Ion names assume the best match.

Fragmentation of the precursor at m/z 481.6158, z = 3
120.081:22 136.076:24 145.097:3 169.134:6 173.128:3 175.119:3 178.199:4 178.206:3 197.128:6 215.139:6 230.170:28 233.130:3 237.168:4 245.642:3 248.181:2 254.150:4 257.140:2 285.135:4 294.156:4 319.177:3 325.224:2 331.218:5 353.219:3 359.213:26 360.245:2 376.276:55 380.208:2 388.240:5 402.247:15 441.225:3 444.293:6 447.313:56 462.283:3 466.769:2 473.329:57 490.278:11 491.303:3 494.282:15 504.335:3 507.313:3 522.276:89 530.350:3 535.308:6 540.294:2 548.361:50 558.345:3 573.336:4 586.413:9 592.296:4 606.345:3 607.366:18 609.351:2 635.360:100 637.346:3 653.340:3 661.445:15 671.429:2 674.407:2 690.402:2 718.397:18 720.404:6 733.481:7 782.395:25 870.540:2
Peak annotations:
m/z 376.276: y1 +K[TMT6plex]
m/z 447.313: y2 +A
m/z 548.361: y3 +T
m/z 661.445: y4 +I
m/z 359.213: b1 +[TMT6plex]-E
m/z 522.276: b2 +Y
m/z 635.360: b3 +L
m/z 782.395: b4 +M[Oxidation]
m/z 530.350: y3-H2O
m/z 718.397: b4-CH4SO
m/z 331.218: a1
m/z 494.282: a2
m/z 607.366: a3
m/z 197.128: int. IT-H2O
m/z 215.139: int. IT
m/z 136.076: Y immonium
m/z 230.170: cleaved tag
Proposed peptides:
#1 [TMT6plex]-EYLM[Oxidation]ITAK[TMT6plex]	99%
Formula: C60[13C]8H113N11[15N]2O18S
Monoisotopic mass: 1441.8256 Da
Precursor error: -0.0 ppm
Precursor neutral mass: 1441.826 Da
Stretches of unproven order: none

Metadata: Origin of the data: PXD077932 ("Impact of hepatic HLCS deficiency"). This sample is of Mus musculus origin. Conditions of this sample: run type: fraction series; material: liver; genotype: Hlcs floxed; time: 24 h fasted; tmt mix: eGFP-injected control and iCre-injected Hlcs liver knockout; fraction: 8. The proteins were cleaved with trypsin. Fragmentation: HCD; instrument: Orbitrap Fusion Lumos.